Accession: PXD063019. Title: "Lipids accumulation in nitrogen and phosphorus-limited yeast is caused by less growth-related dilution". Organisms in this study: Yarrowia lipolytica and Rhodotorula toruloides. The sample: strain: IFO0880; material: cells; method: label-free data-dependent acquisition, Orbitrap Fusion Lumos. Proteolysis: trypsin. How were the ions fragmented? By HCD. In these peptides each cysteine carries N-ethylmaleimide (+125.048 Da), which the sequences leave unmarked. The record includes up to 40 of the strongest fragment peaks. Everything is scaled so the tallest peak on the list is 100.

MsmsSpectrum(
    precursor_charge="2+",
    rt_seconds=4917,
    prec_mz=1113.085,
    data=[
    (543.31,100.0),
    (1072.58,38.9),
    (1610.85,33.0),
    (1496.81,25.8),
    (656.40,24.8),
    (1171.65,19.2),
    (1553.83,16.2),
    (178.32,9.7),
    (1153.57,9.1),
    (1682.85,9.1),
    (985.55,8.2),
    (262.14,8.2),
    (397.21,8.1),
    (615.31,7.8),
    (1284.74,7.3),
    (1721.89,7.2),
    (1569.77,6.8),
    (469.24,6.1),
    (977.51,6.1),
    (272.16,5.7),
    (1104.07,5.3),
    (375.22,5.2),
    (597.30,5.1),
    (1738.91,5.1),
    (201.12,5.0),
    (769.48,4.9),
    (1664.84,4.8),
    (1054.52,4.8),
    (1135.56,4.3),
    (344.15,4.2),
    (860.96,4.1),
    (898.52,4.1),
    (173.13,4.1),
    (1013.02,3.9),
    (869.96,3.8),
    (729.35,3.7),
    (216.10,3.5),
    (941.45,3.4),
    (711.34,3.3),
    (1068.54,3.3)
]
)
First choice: SLASQQGGPDLVSSEIIPALDK
Estimated confidence: 50%
Lower-ranked matches: SLASQQGGPDLVSSEILPALDK (50%)
These differ only by I and L, which have the same mass.
Measured neutral mass: 2224.155 Da
Ion assignments for the first candidate: a2 = 173.13; b2 = 201.12; SQ internal = 216.10; y2 = 262.14; b3 = 272.16; SQQ internal = 344.15; y3 = 375.22; PALD internal = 397.21; b5-H2O = 469.24; y5 = 543.31; b6-H2O = 597.30; b6 = 615.31; y6 = 656.40; b8-H2O = 711.34; b8 = 729.35; y7 = 769.48; y17-H2O++ = 860.96; y17++ = 869.96; y8 = 898.52; y19++ = 977.51; y9 = 985.55; y20++ = 1013.02; b11 = 1054.52; y10 = 1072.58; prec-H2O++ = 1104.07; b12-H2O = 1135.56; b12 = 1153.57; y11 = 1171.65; y12 = 1284.74; y14 = 1496.81; y15 = 1553.83; b16 = 1569.77; y16 = 1610.85; b17-H2O = 1664.84; b17 = 1682.85; y17-NH3 = 1721.89; y17 = 1738.91